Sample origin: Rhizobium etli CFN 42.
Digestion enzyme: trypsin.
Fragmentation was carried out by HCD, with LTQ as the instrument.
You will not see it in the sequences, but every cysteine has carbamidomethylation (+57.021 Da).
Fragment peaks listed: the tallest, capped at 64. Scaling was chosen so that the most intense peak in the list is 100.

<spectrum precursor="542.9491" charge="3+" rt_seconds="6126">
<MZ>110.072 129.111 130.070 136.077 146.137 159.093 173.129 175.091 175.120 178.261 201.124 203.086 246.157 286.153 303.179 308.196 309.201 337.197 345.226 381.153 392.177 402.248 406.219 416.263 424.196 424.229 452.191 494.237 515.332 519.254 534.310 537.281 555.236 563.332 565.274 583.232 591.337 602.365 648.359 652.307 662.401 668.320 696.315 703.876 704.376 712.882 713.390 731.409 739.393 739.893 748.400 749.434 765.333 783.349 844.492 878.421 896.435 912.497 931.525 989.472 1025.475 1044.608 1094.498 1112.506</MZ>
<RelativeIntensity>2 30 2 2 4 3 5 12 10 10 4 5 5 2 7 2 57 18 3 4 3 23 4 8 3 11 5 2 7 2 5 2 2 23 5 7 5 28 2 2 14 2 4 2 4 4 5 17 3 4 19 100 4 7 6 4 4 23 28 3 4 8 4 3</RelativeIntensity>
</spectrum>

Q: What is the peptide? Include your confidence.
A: MAENHISLESIVQR
Match probability: 99%

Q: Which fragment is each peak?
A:
931.525	y8
602.365	y5
402.248	y3
748.400	y13²⁺
731.409	y6
175.091	a2
175.120	y1
1044.608	y9
515.332	y4
583.232	b5
303.179	y2
783.349	b7
844.492	y7
203.086	b2
713.390	y6-H2O
173.129	int(IS-CO)
591.337	y10²⁺
452.191	int(AENH)
1094.498	b10-H2O
739.893	y13-NH3²⁺
201.124	int(IS)
712.882	y12²⁺
381.153	int(ENH)
896.435	b8
696.315	b6
1025.475	b9
765.333	b7-H2O
878.421	b8-H2O
739.393	y13-H2O²⁺
1112.506	b10
392.177	b7²⁺
648.359	y11²⁺
703.876	y12-H2O²⁺
110.072	Imm-H
286.153	y2-NH3
555.236	a5
494.237	int(ENHI)
668.320	a6

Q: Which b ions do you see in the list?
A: b2, b5, b6, b7, b8, b9 and b10.

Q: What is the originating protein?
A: Homoserine dehydrogenase (thrA, Q2K917), residues 374 to 387.